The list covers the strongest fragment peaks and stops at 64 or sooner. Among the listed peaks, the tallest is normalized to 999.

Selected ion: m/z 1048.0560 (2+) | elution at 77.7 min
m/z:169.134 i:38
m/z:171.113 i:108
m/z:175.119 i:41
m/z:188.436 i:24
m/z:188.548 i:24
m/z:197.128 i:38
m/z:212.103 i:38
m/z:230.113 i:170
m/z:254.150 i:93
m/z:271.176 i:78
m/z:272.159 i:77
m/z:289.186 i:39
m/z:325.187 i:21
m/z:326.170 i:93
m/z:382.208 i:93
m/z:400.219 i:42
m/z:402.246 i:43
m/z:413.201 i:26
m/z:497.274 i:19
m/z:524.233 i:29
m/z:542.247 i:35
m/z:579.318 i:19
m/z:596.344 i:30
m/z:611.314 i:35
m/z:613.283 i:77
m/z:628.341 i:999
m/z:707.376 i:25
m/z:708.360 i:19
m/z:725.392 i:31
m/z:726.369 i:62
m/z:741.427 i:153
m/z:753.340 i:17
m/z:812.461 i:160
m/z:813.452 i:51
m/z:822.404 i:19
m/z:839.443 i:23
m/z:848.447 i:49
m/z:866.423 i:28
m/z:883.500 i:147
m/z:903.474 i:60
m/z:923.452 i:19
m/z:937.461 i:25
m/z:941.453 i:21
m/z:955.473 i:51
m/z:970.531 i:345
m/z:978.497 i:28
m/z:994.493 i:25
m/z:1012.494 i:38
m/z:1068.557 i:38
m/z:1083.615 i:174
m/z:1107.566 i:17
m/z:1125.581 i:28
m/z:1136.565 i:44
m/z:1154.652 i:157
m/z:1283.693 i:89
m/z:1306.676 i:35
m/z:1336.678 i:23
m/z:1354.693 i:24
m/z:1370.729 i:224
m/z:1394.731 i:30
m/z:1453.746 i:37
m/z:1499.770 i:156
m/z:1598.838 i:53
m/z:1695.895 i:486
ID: GLTQPVESEALSAAIPENLR
P(correct): 99%
PTMs: none; Formula: C90H151N25O32; Theoretical neutral mass: 2094.0957 Da; Intensity explained: 88%; Backbone bonds with an ion: 16 of 19; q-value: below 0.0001; From protein: Extracellular solute-binding protein, family 1 (Pden_4447, A1BAG7); Species: Paracoccus denitrificans; Residues whose order the peaks leave open: G1-L2, P16-E17, N18-L19
Fragment ions: 169.13 internal PV-CO; 171.11 b(2); 175.12 y(1); 197.13 internal PV; 212.10 internal TQ-H2O; 230.11 internal TQ; 254.15 b(3)-H2O; 271.18 y(2)-NH3; 272.16 b(3); 325.19 internal QPV; 326.17 internal PVE; 382.21 b(4)-H2O; 400.22 b(4); 402.25 y(3); 413.20 internal PVES; 497.27 b(5); 542.25 internal PVESE; 579.32 b(6)-NH3; 596.34 b(6); 611.31 y(5)-NH3; 613.28 internal PVESEA; 628.34 y(5); 707.38 b(7)-H2O; 708.36 b(7)-NH3; 741.43 y(6); 812.46 y(7); 839.44 y(16)-H2O++; 848.45 y(16)++; 883.50 y(8); 903.47 y(17)-H2O++; 923.45 b(9)-H2O; 941.45 b(9); 970.53 y(9); 1012.49 b(10); 1083.62 y(10); 1107.57 b(11)-H2O; 1125.58 b(11); 1154.65 y(11); 1283.69 y(12); 1336.68 b(14)-H2O; 1354.69 b(14); 1370.73 y(13); 1499.77 y(14); 1598.84 y(15); 1695.90 y(16)

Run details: Biological source: Paracoccus denitrificans SD1. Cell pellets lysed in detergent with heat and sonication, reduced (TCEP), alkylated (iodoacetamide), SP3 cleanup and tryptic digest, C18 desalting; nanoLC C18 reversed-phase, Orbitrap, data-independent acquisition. Sample conditions: material: cells. Enzyme: trypsin. The peptide ions were fragmented by HCD; the mass spectrometer was Orbitrap Exploris 480.